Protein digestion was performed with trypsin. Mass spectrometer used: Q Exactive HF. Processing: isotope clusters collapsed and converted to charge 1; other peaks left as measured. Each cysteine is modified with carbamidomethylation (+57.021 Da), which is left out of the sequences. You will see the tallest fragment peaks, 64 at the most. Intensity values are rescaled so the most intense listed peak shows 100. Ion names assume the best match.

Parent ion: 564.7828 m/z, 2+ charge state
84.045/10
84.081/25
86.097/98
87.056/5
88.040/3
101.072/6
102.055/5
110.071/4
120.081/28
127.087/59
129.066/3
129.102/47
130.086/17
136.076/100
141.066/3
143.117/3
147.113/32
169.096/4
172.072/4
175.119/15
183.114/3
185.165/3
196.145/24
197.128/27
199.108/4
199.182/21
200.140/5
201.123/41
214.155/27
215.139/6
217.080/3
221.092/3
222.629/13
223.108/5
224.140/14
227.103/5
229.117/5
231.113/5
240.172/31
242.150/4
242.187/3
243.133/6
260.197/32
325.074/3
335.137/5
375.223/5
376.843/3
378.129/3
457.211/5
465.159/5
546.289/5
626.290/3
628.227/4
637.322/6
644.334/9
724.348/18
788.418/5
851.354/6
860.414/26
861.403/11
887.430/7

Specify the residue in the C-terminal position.
Lysine (K)

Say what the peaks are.
147.11 is y1, 260.20 is y2, 375.22 is y3, 637.32 is y5, 724.35 is y6, 887.43 is y7, 242.15 is b2, 129.10 is y1-H2O, 130.09 is y1-NH3, 242.19 is y2-H2O, 224.14 is b2-H2O, 851.35 is b7-H2O, 101.07 is a1, 214.16 is a2, 201.12 is int(DI-CO), 229.12 is int(DI), 378.13 is int(FDD), 465.16 is int(SFDD), 84.05 is immonium Q-NH3, 84.08 is immonium K-NH3, 86.10 is immonium L/I, 88.04 is immonium D, 120.08 is immonium F, 136.08 is immonium Y

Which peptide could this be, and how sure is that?
QLYSFDDIK, probability 99%